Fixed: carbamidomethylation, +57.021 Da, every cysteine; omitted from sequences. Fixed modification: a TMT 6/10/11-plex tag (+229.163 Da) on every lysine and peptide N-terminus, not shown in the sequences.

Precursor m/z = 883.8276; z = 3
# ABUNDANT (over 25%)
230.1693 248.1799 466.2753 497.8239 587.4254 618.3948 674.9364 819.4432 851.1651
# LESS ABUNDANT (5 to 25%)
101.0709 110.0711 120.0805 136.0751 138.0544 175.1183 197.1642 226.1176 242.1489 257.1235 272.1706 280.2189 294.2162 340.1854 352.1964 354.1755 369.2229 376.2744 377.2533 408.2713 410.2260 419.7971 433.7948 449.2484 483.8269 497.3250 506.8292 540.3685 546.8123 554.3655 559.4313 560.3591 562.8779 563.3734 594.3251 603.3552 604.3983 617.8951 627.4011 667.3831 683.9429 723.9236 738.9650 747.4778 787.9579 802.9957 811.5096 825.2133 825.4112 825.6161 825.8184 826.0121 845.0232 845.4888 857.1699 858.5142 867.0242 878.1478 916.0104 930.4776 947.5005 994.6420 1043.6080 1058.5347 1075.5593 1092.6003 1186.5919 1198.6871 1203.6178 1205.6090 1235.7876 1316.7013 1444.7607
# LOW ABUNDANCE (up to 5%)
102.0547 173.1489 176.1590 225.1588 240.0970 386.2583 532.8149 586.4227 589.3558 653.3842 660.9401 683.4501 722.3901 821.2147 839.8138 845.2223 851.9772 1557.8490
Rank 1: KPS[Phospho]LQLQLQQQPQQPPPR [high, 99%]
Formula: C109[13C]8H196N31[15N]2O34P | Calculated mass: 2648.4569 Da | Mass error: +1.5 ppm | Intensity explained: 70% | Bond coverage: 13 of 17 | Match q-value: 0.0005 | Measured neutral mass: 2648.461 Da | Residues the ladder does not order: P2-Q5
Ions assigned: Imm-Q at 101.0709, y1 at 175.1183, int(QP) at 226.1176, whole tag at 230.1693, int(LQ) at 242.1489, int(QQ) at 257.1235, y2 at 272.1706, b1^2 at 294.2162, y3-NH3 at 352.1964, int(QQP) at 354.1755, y3 at 369.2229, b3-H3PO4^2 at 377.2533, y7^2 at 410.2260, b4-H3PO4^2 at 433.7948, y4-NH3 at 449.2484, y4 at 466.2753, b5-H3PO4^2 at 497.8239, b5^2 at 546.8123, b6-H3PO4^2 at 554.3655, a1 at 559.4313, b1 at 587.4254, b6^2 at 603.3552, b7-H3PO4^2 at 618.3948, b7^2 at 667.3831, b8-H3PO4^2 at 674.9364, y6 at 722.3901, b8^2 at 723.9236, b9-H3PO4^2 at 738.9650, b9^2 at 787.9579, b10-H3PO4^2 at 802.9957, y7 at 819.4432, prec-H3PO4^3 at 851.1651, b10^2 at 851.9772, b11-H3PO4^2 at 867.0242, prec-NH3^3 at 878.1478, b11^2 at 916.0104, y8-NH3 at 930.4776, y8 at 947.5005, b5-H3PO4 at 994.6420, b14-H3PO4^2 at 1043.6080, y9-NH3 at 1058.5347, y9 at 1075.5593, y10-NH3 at 1186.5919, y10 at 1203.6178, b7-H3PO4 at 1235.7876, y11 at 1316.7013, y12 at 1444.7607, y13 at 1557.8490

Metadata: Source organism: Danio rerio. Conditions of this sample: material: liver; extract: IMAC phosphopeptide enrichment; tmt mix: wild type and elovl6 knockout livers. The peptides result from digestion with trypsin. Peptides were fragmented with HCD and the spectra were recorded on Q Exactive Plus.